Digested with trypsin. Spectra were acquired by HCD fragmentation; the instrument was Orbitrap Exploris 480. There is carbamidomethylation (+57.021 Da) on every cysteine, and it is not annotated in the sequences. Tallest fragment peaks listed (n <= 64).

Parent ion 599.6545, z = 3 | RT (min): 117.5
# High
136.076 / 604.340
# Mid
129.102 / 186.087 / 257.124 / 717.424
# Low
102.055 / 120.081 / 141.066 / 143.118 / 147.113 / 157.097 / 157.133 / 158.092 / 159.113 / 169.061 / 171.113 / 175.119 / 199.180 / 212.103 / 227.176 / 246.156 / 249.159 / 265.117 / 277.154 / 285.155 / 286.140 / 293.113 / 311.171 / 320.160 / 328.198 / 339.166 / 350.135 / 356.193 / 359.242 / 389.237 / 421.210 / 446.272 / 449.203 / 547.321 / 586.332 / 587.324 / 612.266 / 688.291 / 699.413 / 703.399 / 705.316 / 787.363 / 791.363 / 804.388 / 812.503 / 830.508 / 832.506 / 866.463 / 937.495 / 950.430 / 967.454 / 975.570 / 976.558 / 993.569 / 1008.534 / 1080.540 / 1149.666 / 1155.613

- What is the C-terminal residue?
  Arginine (R).

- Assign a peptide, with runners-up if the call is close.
  ANAVYEGVYLLGTSIAR (prob. 99%)

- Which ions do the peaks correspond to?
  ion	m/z
Imm-E	102.06
internal-GV-CO	129.10
Imm-Y	136.08
internal-AV-CO	143.12
internal-GV	157.10
a2	158.09
b2-NH3	169.06
internal-AV	171.11
y1	175.12
b2	186.09
internal-LL-CO	199.18
internal-LL	227.18
y2	246.16
internal-YL-CO	249.16
b3	257.12
internal-YE-CO	265.12
internal-YL	277.15
internal-NAV	285.16
internal-EGV	286.14
internal-YE	293.11
internal-GVY	320.16
a4	328.20
b4-NH3	339.17
internal-YEG	350.14
b4	356.19
y3	359.24
y4	446.27
internal-VYEG	449.20
y5	547.32
y6-H2O	586.33
y6	604.34
b7-NH3	688.29
y7-H2O	699.41
b7	705.32
y7	717.42
b8-NH3	787.36
b8	804.39
y8-H2O	812.50
y8	830.51
b9-NH3	950.43
b9	967.45
y9-H2O	975.57
y9	993.57
b10	1080.54
y11	1149.67